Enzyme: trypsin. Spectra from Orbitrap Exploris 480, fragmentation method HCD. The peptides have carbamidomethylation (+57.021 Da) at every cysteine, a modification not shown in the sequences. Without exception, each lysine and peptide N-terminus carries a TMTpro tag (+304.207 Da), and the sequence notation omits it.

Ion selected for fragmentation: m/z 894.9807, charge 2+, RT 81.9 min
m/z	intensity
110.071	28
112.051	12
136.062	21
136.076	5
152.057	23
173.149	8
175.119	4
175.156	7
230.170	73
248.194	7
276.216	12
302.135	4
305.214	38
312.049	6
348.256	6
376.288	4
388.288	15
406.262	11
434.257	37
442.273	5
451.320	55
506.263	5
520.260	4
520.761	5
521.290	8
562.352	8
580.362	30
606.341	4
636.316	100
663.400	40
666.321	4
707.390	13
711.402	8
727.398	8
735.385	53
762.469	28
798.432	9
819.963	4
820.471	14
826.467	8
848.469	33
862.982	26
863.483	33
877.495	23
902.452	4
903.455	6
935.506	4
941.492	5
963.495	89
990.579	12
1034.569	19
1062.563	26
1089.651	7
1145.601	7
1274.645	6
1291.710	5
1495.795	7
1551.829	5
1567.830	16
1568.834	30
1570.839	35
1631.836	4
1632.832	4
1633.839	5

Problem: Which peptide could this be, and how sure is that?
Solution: ESDVIDVM[+15.9949]EK
Confidence: 0.99

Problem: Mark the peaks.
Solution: 451.320 is y1; 580.362 is y2; 727.398 is y3; 826.467 is y4; 941.492 is y5; 434.257 is b1; 521.290 is b2; 636.316 is b3; 735.385 is b4; 848.469 is b5; 963.495 is b6; 1062.563 is b7; 562.352 is y2-H2O; 663.400 is y3-CH4SO; 762.469 is y4-CH4SO; 877.495 is y5-CH4SO; 990.579 is y6-CH4SO; 1089.651 is y7-CH4SO; 1291.710 is y9-CH4SO; 1145.601 is b8-CH4SO; 1274.645 is b9-CH4SO; 406.262 is a1; 707.390 is a4; 820.471 is a5; 935.506 is a6; 1034.569 is a7; 862.982 is precursor-CH4SO++; 302.135 is SDV internal; 305.214 is tag ion; 863.483 is precursor-CH4SO++ iso1

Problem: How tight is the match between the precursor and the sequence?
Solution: The calculated m/z comes out at 894.9809, for an error of -0.2 ppm.

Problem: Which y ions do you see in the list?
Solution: y1, y2, y3, y4 and y5.

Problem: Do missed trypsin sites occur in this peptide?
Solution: Count: 0.